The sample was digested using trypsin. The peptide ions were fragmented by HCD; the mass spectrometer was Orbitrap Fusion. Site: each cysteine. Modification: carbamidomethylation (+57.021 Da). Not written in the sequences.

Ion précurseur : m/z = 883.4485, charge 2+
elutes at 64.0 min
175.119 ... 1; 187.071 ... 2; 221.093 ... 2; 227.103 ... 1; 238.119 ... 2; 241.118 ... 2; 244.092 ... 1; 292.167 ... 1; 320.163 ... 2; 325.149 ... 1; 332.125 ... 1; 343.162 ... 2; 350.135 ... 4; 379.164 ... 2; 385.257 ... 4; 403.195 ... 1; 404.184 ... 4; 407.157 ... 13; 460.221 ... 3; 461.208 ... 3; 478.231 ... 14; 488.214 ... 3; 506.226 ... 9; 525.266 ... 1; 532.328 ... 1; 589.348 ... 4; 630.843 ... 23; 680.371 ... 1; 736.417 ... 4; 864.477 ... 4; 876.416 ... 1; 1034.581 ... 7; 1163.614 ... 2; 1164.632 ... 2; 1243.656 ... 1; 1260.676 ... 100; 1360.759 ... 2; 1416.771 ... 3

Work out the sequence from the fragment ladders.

The precursor at m/z 883.4485, charge 2+, has a neutral mass of 1764.882 Da.

y ladder (C-terminus first), start = water + proton (19.018):
y1 175.119: +156.101 = R
y3 385.257: +210.138 = possibly L/I + P
y4 532.328: +147.071 = F
y5 589.348: +57.020 = G
y6 736.417: +147.069 = F
y7 864.477: +128.060 = Q
y9 1034.581: +170.104 = possibly A + V, or G + L/I
y10 1163.614: +129.033 = E
y11 1260.676: +97.062 = P
y(n) 1416.771: +156.095 = possibly R, or G + V
From the final y ion to the whole peptide (MH+): 349.12 = a gap, not read here

The b series goes from the N-terminus, and its starting value is a proton (1.007):
b(n) 187.071: +186.064 = possibly W, or A + D, or E + G
b(n) 350.135: +163.064 = Y
b(n) 407.157: +57.022 = G
b(n) 506.226: +99.069 = V

What the steps support is <gap 186.064>YGVPE<gap 170.104>QFGF<gap 210.138>R; they leave the rest open.

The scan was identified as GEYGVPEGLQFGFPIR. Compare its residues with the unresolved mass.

Gap 186.064 -> GE (186.064)
Gap 170.104 -> GL (170.106)
Gap 210.138 -> PI (210.137)
Calculated mass 1764.884 Da; observed 1764.882 Da.

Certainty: 0.99
Explained peaks:
ion	m/z
y(1)	175.119
y(3)	385.257
y(4)	532.328
y(5)	589.348
y(6)	736.417
y(7)	864.477
y(9)	1034.581
y(10)	1163.614
y(11)	1260.676
y(11)^2	630.843
y(12)^2	680.371
y(13)	1416.771
b(2)	187.071
b(3)	350.135
b(4)	407.157
b(5)	506.226
y(11)-17	1243.656
b(3)-18	332.125
b(5)-18	488.214
a(4)	379.164
a(5)	478.231
internal YG	221.093
internal PE	227.103
internal YGV	320.163
internal PEGLQ	525.266